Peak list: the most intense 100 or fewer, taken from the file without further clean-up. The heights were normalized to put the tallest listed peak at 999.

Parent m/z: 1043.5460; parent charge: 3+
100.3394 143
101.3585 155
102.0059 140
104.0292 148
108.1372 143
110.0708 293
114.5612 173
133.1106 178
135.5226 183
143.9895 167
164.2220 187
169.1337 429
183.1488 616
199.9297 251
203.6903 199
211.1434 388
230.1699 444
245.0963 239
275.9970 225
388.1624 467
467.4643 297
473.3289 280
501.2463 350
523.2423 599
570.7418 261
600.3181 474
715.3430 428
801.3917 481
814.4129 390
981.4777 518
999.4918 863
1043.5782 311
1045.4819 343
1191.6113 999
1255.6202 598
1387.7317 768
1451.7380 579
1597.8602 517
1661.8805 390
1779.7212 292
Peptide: YSHLVDVGQVGVNVPIPVPLPM[+15.9949]FSFTGSR
Confidence: 0.85
Alternative assignments: none of these (0.15)
Mods: oxidation on M22
Elemental formula: C144H222N36O40S
Calculated monoisotopic mass: 3127.6165 Da
Error: -0.1 ppm
Explained intensity: 60%
Organism: Felis catus
Precursor neutral mass: 3127.616 Da
Residues the ladder does not order: Y1-H3, G8-Q9, V10-V14, P15-I16, P17-V18, P19-L20, P21-M22, F23-R29
Interpreted peaks:
y7	801.39
y9	1045.48
y9^2+	523.24
y11	1255.62
y13	1451.74
y15	1661.88
b3	388.16
b4	501.25
b5	600.32
b6	715.34
b7	814.41
b9	999.49
y11-CH4SO	1191.61
b9-H2O	981.48
int(PI-CO)	183.15
int(PI)	211.14
int(PM[+15.9949])	245.10
immonium H	110.07

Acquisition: The specimen is from Felis catus. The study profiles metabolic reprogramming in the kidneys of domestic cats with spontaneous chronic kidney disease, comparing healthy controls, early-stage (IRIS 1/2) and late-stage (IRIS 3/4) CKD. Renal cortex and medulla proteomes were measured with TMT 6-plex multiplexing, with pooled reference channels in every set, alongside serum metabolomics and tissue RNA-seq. Conditions of this sample: material: kidney medulla. Protease: trypsin. Measured on Orbitrap Fusion Lumos.